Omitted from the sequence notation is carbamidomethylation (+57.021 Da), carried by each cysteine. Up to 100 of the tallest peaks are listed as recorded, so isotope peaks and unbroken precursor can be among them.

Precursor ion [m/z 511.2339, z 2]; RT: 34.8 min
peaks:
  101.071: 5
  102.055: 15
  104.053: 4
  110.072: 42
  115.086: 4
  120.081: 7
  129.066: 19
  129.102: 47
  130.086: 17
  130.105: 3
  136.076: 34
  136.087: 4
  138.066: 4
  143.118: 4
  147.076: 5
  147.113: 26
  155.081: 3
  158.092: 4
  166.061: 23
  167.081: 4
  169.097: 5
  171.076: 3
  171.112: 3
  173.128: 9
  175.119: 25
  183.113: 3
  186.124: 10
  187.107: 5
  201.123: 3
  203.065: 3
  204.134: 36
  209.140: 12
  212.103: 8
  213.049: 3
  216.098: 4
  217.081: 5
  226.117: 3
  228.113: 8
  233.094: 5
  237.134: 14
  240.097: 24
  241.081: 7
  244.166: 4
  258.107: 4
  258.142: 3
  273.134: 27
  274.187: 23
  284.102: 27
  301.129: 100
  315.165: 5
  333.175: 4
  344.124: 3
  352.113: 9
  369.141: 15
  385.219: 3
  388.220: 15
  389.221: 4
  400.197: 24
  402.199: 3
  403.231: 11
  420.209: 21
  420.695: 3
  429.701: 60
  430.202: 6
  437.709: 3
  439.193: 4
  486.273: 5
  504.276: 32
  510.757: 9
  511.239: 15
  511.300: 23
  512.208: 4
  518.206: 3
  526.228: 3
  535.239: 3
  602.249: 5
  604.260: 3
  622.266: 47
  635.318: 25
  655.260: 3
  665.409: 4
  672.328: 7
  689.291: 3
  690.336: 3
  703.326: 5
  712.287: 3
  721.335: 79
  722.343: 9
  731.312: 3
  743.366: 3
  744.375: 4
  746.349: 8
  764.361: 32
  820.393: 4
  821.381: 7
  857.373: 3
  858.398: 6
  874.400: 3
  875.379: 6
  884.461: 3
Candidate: YHVSDSEGK (confidence 0.99)
Error: +2.0 ppm
Explained intensity: 56%
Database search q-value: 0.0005
Protein match: Villin-1 (Vil1, Q62468)
Residues: 256-264
Taxon: Mus musculus
Precursor neutral mass: 1020.453 Da
Peptide ends: one end was not made by the enzyme
Peak identities: 102.055 -> imm. E | 110.072 -> imm. H | 129.102 -> y1-H2O | 130.086 -> y1-NH3 | 130.105 -> y1-H2O 13C | 136.076 -> imm. Y | 147.113 -> y1 | 186.124 -> y2-H2O | 187.107 -> y2-NH3 | 203.065 -> int. SD | 204.134 -> y2 | 209.140 -> int. HV-CO | 217.081 -> int. SE | 237.134 -> int. HV | 273.134 -> a2 | 301.129 -> b2 | 315.165 -> y3-H2O | 333.175 -> y3 | 400.197 -> b3 | 402.199 -> y4-H2O | 420.209 -> y4 | 420.695 -> y8-H2O++ | 429.701 -> y8++ | 430.202 -> y8++ 13C | 439.193 -> int. HVSD | 518.206 -> y5-NH3 | 535.239 -> y5 | 604.260 -> y6-H2O | 622.266 -> y6 | 689.291 -> b6 | 703.326 -> y7-H2O | 721.335 -> y7 | 722.343 -> y7 13C | 858.398 -> y8

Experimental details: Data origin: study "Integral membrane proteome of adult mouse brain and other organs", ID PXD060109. Derived from Mus musculus. For digestion, trypsin was used.